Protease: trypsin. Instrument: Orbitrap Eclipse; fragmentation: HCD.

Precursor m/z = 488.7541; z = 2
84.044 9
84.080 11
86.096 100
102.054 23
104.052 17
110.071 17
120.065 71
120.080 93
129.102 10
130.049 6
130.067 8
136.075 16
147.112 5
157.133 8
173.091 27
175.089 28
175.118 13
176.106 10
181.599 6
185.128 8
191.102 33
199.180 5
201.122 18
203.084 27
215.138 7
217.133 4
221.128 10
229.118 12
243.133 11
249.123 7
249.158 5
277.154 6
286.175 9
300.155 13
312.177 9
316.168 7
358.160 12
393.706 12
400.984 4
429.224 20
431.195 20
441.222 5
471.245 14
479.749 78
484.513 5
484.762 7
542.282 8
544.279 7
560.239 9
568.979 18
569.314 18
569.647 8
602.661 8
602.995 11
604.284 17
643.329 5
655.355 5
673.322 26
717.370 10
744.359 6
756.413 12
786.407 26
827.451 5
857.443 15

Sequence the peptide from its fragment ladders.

The precursor m/z of 488.7541 at charge 2+ translates to a neutral mass of 975.494 Da.

b series, N-terminal residue first, counted from a proton (1.007):
b2 203.084: +202.077 = a gap that may be A + M, or C + V, or D + S, or T + T (this step gives no order)
b3 316.168: +113.084 = L/I
b4 431.195: +115.027 = D
b5 544.279: +113.084 = L/I
b6 673.322: +129.043 = E
b7 786.407: +113.085 = L/I
b8 857.443: +71.036 = A
Subtract the last b ion from the whole peptide (MH+, less water): 101.05 = T

That gives [gap 202.077]LDLELAT; these steps do not settle the rest. Leu and Ile weigh the same, so both are written L.

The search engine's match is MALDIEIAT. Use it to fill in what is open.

202.077 = MA (calculated 202.078)
Its calculated mass is 975.495 Da, and the precursor gives 975.494.

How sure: confident, 99%
Peak annotations: 84.04 -> E-H2O immonium, 86.10 -> L/I immonium, 102.05 -> y1-H2O, 104.05 -> M immonium, 120.07 -> y1, 157.13 -> AL-CO internal, 173.09 -> y2-H2O, 175.09 -> a2, 185.13 -> AL internal, 191.10 -> y2, 201.12 -> LD-CO internal, 203.08 -> b2, 215.14 -> IE-CO internal, 229.12 -> LD internal, 243.13 -> IE internal, 286.18 -> y3-H2O, 300.16 -> ALD internal, 316.17 -> b3, 358.16 -> DIE internal, 431.20 -> b4, 471.25 -> LDIE internal, 479.75 -> precursor-H2O²⁺, 544.28 -> b5, 643.33 -> y6-H2O, 673.32 -> b6, 756.41 -> y7-H2O, 786.41 -> b7, 827.45 -> y8-H2O, 857.44 -> b8